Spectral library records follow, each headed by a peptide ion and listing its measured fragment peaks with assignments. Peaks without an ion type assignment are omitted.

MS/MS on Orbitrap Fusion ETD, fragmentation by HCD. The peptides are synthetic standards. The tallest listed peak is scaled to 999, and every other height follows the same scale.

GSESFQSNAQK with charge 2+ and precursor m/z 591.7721
102.055,293 <immonium E> | 117.066,93 <a2> | 127.050,237 <b2-H2O> |
129.102,352 <y1-H2O> | 145.061,259 <b2> | 147.113,417 <y1> |
199.071,287 <SE-H2O internal> | 200.103,102 <AQ internal> | 217.081,306 <SE internal> |
256.094,429 <b3-H2O> | 361.135,203 <b4> | 442.237,99 <y4-H2O> |
460.253,137 <y4> | 547.286,728 <y5> | 658.317,234 <y6-NH3> |
675.336,549 <y6> | 822.416,579 <y7> | 892.425,101 <y8-NH3> |
909.445,999 <y8> | 1038.478,91 <y9>
How sure: firm, 99%